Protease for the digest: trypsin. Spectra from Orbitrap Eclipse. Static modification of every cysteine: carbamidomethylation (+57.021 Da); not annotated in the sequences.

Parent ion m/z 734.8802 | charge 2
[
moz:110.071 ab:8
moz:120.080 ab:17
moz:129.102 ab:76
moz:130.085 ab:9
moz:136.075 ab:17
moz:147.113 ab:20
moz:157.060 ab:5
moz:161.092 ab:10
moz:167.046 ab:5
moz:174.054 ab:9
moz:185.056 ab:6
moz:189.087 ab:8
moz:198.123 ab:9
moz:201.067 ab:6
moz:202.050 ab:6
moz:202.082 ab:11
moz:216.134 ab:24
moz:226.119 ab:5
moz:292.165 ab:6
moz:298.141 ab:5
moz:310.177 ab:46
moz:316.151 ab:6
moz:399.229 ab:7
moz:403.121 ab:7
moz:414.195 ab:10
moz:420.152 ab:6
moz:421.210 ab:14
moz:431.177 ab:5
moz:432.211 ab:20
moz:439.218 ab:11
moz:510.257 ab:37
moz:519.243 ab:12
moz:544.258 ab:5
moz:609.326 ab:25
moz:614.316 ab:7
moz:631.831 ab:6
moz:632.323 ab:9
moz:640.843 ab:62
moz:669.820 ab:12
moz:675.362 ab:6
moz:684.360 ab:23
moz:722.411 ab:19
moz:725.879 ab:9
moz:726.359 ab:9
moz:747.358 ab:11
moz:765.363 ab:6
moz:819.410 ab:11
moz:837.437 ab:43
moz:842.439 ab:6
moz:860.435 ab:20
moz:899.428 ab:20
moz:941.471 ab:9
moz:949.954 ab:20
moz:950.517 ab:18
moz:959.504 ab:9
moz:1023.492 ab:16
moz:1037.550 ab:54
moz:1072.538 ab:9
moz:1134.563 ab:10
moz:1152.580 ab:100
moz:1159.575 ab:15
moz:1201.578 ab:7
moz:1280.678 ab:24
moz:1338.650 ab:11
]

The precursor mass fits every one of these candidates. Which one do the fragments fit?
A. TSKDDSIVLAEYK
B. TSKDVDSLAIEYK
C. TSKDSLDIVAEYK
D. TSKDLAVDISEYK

Pick C, TSKDSLDIVAEYK. b and y ions that find a matching peak: 15 for A, 11 for B, 21 for C and 11 for D.

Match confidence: 0.99
Peak annotations: y1 at 147.113 | y2 at 310.177 | y3 at 439.218 | y4 at 510.257 | y5 at 609.326 | y6 at 722.411 | y7 at 837.437 | y8 at 950.517 | y9 at 1037.550 | y10 at 1152.580 | y11 at 1280.678 | y11++ at 640.843 | y12++ at 684.360 | b2 at 189.087 | b4 at 432.211 | b5 at 519.243 | b6 at 632.323 | b7 at 747.358 | b8 at 860.435 | b9 at 959.504 | b11 at 1159.575 | y1-H2O at 129.102 | y1-NH3 at 130.085 | y2-H2O at 292.165 | y3-H2O at 421.210 | y10-H2O at 1134.563 | y11-H2O++ at 631.831 | y12-H2O++ at 675.362 | b4-H2O at 414.195 | b6-H2O at 614.316 | b8-H2O at 842.439 | a2 at 161.092 | precursor-H2O++ at 725.879 | precursor-NH3++ at 726.359 | SK-H2O internal at 198.123 | SK internal at 216.134 | DSL-H2O internal at 298.141 | DSL internal at 316.151 | DSLD internal at 431.177 | imm. Y at 136.075